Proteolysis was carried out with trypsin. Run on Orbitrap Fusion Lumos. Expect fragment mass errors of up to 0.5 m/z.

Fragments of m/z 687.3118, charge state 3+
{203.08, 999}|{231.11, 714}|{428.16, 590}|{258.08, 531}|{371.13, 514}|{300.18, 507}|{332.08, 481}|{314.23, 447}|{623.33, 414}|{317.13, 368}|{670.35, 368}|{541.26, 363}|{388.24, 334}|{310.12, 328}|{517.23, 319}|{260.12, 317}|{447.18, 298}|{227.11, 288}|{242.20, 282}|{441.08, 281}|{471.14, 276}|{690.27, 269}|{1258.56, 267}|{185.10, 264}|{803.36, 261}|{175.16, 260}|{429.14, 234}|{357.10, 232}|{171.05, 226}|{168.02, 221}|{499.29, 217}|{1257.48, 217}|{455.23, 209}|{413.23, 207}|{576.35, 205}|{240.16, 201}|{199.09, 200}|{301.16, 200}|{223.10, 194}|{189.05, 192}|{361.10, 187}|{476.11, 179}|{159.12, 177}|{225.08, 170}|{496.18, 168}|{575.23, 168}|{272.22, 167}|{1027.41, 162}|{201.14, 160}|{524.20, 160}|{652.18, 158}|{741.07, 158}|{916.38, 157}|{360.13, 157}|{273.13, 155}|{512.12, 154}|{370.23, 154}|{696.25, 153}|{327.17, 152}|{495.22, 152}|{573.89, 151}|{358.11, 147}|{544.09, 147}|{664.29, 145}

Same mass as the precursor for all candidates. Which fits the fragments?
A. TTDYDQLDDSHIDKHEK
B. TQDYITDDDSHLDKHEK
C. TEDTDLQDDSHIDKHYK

Candidate C, TEDTDLQDDSHIDKHYK.

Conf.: almost certain
Fragment matches: a2 at 203.08; b2 at 231.11; y2 at 310.12; y3 at 447.18; b9++ at 517.23; b5-H2O at 544.09; y4 at 575.23; y5 at 690.27; y6 at 803.36; y8 at 1027.41; b11 or y10 at 1257.48